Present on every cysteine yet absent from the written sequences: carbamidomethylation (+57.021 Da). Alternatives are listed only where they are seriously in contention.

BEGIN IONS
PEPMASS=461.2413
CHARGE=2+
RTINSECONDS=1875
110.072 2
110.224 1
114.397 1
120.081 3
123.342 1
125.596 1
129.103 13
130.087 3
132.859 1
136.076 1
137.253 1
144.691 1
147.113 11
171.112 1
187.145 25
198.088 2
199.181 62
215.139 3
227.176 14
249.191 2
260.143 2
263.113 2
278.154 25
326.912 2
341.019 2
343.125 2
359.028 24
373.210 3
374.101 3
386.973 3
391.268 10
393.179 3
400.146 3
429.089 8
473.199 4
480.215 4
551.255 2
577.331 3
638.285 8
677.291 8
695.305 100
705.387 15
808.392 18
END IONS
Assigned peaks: 147.113 (y1), 278.154 (y2), 393.179 (y3), 480.215 (y4), 551.255 (y5), 638.285 (y6), 695.305 (y7), 808.392 (y8), 227.176 (b2), 129.103 (y1-H2O), 130.087 (y1-NH3), 260.143 (y2-H2O), 677.291 (y7-H2O), 199.181 (a2), 171.112 (LG internal)
Best match: LLGSASDMK
Confidence: 0.99
Competing matches: none found
PTMs: none; Chemical formula: C38H68N10O14S; Precursor mass error: +4.7 ppm; Explained intensity: 68%; Bonds covered: 8 of 8; Species: Homo sapiens; Observed mass: 920.468 Da; Stretches of unproven order: none

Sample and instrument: Biological source: Homo sapiens. Fragmentation was carried out by HCD.